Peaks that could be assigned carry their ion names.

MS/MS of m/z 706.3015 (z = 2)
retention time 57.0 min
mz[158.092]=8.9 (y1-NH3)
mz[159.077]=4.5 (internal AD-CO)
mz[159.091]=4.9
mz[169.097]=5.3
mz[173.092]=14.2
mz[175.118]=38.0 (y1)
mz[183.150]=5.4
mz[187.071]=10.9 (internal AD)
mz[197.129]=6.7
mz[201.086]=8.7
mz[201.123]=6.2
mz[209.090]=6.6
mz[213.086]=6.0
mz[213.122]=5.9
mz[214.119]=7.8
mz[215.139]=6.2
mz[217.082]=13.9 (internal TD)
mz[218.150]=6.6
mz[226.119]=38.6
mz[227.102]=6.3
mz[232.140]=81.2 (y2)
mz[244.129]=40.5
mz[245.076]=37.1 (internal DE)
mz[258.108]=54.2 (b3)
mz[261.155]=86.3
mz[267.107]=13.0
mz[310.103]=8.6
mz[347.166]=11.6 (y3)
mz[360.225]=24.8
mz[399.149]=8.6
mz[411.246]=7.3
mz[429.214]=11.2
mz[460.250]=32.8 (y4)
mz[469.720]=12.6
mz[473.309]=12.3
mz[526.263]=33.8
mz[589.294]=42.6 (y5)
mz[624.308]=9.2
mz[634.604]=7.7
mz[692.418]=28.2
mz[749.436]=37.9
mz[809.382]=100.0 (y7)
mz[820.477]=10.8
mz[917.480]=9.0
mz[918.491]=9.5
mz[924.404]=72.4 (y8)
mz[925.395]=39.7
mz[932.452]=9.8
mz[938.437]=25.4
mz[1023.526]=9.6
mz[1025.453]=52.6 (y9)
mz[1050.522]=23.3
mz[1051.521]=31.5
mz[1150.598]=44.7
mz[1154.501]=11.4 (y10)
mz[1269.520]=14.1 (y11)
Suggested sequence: AADETDGYELDGR, very high
Elemental formula: C57H86N16O26; Calculated mass: 1410.5899 Da; Explained intensity: 46%

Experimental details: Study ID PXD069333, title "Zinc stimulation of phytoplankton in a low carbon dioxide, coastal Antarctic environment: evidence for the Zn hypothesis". Digestion enzyme: trypsin. Spectrometer: Orbitrap Fusion.